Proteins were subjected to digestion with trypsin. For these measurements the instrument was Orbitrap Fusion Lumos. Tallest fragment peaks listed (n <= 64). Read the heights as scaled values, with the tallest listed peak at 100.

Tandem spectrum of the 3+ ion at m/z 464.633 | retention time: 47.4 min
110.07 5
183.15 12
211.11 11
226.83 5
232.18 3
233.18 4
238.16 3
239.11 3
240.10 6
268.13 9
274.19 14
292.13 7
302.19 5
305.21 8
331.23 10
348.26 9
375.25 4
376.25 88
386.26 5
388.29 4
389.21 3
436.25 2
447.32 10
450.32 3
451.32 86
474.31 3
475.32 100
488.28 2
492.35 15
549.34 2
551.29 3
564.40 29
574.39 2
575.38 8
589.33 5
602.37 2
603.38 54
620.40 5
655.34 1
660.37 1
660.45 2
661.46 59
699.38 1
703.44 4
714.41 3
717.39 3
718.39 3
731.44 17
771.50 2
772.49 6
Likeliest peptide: [+304.2071]-AVQQPIK[+304.2071], probability 99%
Modifications: a TMTpro tag on the N-terminus and a TMTpro tag on K7; Elemental formula: C51[13C]14H112N12[15N]4O16; Monoisotopic mass: 1390.8793 Da; Share of listed intensity explained: 76%; Bond coverage: 6 of 6; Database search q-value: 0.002; Neutral mass: 1390.877 Da; Order taken from the database: none
Assignments: 305.21 [cleaved tag], 331.23 [y3++], 348.26 [a1], 376.25 [b1], 447.32 [a2], 451.32 [y1], 475.32 [b2], 564.40 [y2], 575.38 [a3], 603.38 [b3], 661.46 [y3], 703.44 [a4], 714.41 [b4-NH3], 731.44 [b4], 771.50 [y4-H2O], 772.49 [y4-NH3]